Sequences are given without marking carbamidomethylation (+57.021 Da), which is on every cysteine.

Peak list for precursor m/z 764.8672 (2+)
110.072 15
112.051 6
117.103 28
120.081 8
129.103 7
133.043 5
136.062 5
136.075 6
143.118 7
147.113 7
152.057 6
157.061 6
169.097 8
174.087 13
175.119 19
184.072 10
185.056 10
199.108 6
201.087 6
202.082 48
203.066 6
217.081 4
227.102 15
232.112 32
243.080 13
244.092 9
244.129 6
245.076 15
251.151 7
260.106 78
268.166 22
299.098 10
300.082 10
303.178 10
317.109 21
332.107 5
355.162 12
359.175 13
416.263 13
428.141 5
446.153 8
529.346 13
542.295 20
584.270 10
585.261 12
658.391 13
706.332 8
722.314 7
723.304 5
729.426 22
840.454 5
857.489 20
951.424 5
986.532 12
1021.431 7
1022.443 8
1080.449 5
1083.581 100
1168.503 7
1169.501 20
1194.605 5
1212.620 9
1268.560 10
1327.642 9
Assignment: NSDEPEQAELLQR (0.99)
PTMs: none; Calculated monoisotopic mass: 1527.7165 Da; Precursor error: +2.2 ppm; Share of listed intensity explained: 54%; Bonds covered: 11 of 12; Species: Caenorhabditis elegans; Precursor neutral mass: 1527.720 Da
Marked peaks: a2 174.087 | y1 175.119 | b2-18 184.072 | b2-17 185.056 | internal EP-28 199.108 | internal AE 201.087 | b2 202.082 | internal SD 203.066 | internal DE-28 217.081 | internal EP 227.102 | internal DE 245.076 | b3-18 299.098 | b3-17 300.082 | y2 303.178 | b3 317.109 | internal SDE 332.107 | internal PEQ 355.162 | y3 416.263 | b4-18 428.141 | b4 446.153 | y4 529.346 | y9^2 542.295 | y5 658.391 | y6 729.426 | y7-17 840.454 | y7 857.489 | y8 986.532 | y9 1083.581 | y10-18 1194.605 | y10 1212.620 | y11 1327.642

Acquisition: Species listed for the study: Caenorhabditis elegans and Homo sapiens. Proteins were proteolysed with trypsin. Instrument: Q Exactive HF, HCD.